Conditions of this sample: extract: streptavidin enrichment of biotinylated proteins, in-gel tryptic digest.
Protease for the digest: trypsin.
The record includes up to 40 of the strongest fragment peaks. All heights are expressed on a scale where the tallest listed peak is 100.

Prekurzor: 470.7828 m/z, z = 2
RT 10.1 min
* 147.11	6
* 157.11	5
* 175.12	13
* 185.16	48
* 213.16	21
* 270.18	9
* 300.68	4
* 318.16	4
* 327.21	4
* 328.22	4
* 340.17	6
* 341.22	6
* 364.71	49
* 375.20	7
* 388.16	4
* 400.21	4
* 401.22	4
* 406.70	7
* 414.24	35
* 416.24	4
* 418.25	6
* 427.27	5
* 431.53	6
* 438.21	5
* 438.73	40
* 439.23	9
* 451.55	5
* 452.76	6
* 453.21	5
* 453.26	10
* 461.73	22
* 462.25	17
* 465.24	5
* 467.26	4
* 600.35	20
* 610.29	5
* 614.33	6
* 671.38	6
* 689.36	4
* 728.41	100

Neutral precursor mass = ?
Neutral mass = 2 × (m/z − 1.00728) = 939.551 Da.

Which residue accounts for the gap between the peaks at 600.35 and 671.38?
Peak-to-peak difference 71.03; matches alanine (A), residue mass 71.04.

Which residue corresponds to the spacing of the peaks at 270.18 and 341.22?
gap=71.04; residue=alanine (A); residue mass=71.04

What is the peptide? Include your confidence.
1) LVGAKPAER, probability 0.99

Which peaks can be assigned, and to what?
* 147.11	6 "unassigned"
* 157.11	5 "y1-18"
* 175.12	13 "y1"
* 185.16	48 "a2"
* 213.16	21 "b2"
* 270.18	9 "b3"
* 300.68	4 "y5^2"
* 318.16	4 "unassigned"
* 327.21	4 "unassigned"
* 328.22	4 "unassigned"
* 340.17	6 "unassigned"
* 341.22	6 "b4"
* 364.71	49 "y7^2"
* 375.20	7 "y3"
* 388.16	4 "unassigned"
* 400.21	4 "unassigned"
* 401.22	4 "unassigned"
* 406.70	7 "unassigned"
* 414.24	35 "y8^2"
* 416.24	4 "unassigned"
* 418.25	6 "unassigned"
* 427.27	5 "unassigned"
* 431.53	6 "unassigned"
* 438.21	5 "unassigned"
* 438.73	40 "unassigned"
* 439.23	9 "unassigned"
* 451.55	5 "unassigned"
* 452.76	6 "unassigned"
* 453.21	5 "unassigned"
* 453.26	10 "unassigned"
* 461.73	22 "unassigned"
* 462.25	17 "unassigned"
* 465.24	5 "unassigned"
* 467.26	4 "unassigned"
* 600.35	20 "y5"
* 610.29	5 "unassigned"
* 614.33	6 "unassigned"
* 671.38	6 "y6"
* 689.36	4 "unassigned"
* 728.41	100 "y7"

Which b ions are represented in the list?
b2, b3 and b4.

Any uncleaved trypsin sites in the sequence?
No missed cleavages.

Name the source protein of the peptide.
RNA recognition motif-containing protein (TGME49_292200, S8GI49), residues 1939 to 1947.

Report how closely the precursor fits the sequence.
Calc. m/z 470.7824, error +0.9 ppm.